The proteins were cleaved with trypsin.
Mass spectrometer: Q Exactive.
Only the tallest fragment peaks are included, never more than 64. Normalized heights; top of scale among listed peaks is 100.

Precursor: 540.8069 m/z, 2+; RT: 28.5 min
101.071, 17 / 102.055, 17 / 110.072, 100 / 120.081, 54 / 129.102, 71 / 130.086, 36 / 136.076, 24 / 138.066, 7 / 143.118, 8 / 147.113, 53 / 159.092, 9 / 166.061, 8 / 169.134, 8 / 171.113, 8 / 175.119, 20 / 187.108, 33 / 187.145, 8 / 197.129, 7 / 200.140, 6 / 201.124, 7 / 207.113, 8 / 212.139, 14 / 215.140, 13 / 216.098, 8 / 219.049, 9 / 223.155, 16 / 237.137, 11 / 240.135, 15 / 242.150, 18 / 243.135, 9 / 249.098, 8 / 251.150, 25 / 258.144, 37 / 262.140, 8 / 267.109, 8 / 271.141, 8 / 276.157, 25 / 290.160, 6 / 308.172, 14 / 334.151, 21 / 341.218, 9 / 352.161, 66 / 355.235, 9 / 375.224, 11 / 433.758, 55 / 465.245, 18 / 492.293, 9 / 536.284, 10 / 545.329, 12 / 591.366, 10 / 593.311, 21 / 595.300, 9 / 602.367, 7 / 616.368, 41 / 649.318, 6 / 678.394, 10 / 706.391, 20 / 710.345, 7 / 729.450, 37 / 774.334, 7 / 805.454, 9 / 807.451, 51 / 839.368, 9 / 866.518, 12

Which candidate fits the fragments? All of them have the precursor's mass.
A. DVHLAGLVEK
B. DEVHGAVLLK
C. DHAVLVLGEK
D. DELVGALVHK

A. Looking at matched b and y ions, we get 13 for A, 1 for B, 5 for C and 1 for D.

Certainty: 0.99
Fragment annotation: y1 (147.113), y2 (276.157), y3 (375.224), y5 (545.329), y6 (616.368), y7 (729.450), y8 (866.518), y8++ (433.758), b3 (352.161), b4 (465.245), b5 (536.284), b7 (706.391), b8 (805.454), y1-H2O (129.102), y1-NH3 (130.086), y2-H2O (258.144), b3-H2O (334.151), a2 (187.108), a7 (678.394), GL-CO internal (143.118), GL internal (171.113), HL-CO internal (223.155), VH internal (237.137), LAG internal (242.150), HL internal (251.150), AGLV internal (341.218), LAGL internal (355.235), imm E (102.055), imm H (110.072)